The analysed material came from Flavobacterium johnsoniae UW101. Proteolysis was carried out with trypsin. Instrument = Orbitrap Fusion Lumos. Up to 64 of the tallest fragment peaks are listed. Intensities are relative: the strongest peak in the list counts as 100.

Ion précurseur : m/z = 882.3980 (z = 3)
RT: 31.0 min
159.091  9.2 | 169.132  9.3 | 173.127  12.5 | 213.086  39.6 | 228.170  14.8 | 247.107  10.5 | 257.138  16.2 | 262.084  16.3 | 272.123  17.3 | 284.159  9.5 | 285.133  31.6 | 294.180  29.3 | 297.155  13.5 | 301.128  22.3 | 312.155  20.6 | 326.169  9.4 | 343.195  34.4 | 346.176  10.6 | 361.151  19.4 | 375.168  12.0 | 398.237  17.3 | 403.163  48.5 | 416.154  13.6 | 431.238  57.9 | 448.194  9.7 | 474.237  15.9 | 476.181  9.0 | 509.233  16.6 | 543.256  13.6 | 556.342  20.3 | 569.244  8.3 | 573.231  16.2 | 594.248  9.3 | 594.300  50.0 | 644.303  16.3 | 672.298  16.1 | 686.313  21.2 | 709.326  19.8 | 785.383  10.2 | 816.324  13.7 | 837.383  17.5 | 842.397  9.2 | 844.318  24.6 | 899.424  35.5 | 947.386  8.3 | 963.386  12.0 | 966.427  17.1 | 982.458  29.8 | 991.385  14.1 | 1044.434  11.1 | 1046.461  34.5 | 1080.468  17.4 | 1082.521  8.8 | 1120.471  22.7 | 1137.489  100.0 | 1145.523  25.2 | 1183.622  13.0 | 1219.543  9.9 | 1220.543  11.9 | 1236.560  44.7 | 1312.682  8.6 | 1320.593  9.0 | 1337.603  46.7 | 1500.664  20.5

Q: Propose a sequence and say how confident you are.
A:
1. VKDMPDVGGM[+15.9949]VYTVGNEQDYHFK | confident

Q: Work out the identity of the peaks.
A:
mz,ion
213.086,int(PD)
228.170,b2
257.138,int(HF-CO)
262.084,int(GGM[+15.9949])
272.123,int(DVG)
285.133,int(HF)
294.180,y2
301.128,int(YH)
312.155,int(PDV)
326.169,b3-NH3
343.195,b3
361.151,int(VGGM[+15.9949])
375.168,int(KDM)
416.154,int(DYH)
431.238,y3
448.194,int(YHF)
474.237,b4
569.244,y9^2
573.231,int(PDVGGM[+15.9949])
594.300,y4
686.313,b6
709.326,y5
785.383,b7
837.383,y6
842.397,b8
899.424,b9
966.427,y7
982.458,b10-CH4SO
1046.461,b10
1080.468,y8
1120.471,y9-NH3
1137.489,y9
1145.523,b11
1236.560,y10
1337.603,y11
1500.664,y12

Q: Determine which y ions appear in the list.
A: y2, y3, y4, y5, y6, y7, y8, y9, y10, y11 and y12.

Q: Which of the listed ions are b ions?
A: b2, b3, b4, b6, b7, b8, b9, b10 and b11.